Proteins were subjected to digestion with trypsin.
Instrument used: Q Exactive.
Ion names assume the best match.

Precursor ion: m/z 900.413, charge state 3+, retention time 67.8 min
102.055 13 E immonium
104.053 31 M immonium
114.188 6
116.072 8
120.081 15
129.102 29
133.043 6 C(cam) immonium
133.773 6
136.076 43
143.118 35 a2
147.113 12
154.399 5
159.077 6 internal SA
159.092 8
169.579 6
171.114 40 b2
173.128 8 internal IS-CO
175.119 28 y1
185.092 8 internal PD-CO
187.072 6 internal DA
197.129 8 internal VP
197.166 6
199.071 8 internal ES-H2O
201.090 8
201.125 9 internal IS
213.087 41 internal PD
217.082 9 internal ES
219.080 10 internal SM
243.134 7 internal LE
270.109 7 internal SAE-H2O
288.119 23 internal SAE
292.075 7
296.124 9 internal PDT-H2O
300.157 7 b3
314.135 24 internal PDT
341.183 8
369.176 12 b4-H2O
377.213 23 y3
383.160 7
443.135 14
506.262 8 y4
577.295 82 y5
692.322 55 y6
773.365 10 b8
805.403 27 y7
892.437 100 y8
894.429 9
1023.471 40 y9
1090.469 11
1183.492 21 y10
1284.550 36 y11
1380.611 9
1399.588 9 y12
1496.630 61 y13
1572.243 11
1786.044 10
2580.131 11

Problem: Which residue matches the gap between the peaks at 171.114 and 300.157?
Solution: The observed gap, 129.043, agrees with the residue mass of glutamate (E), 129.043.

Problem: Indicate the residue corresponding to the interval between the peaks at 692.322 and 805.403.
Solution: The gap equals 113.081 and corresponds to leucine or isoleucine (L/I), which has a residue mass of 113.084.

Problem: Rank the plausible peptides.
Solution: {"GLESVSAEISMVPDTC(cam)MSLDAETTR": "99%"}

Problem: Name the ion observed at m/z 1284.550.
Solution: The ion at m/z 1284.550 is y11, corresponding to the last 11 residues (TCMSLDAETTR), charge 1+.

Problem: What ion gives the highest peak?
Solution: At m/z 892.437 the ion is y8, which denotes the last 8 residues (SLDAETTR), charge 1+.

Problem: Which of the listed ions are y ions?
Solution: y1, y3, y4, y5, y6, y7, y8, y9, y10, y11, y12 and y13.

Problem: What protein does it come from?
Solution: Probable transcriptional regulatory protein FUT82_16160 (yebC, A0A0B7GXH5, Treponema phagedenis), residues 191 to 215.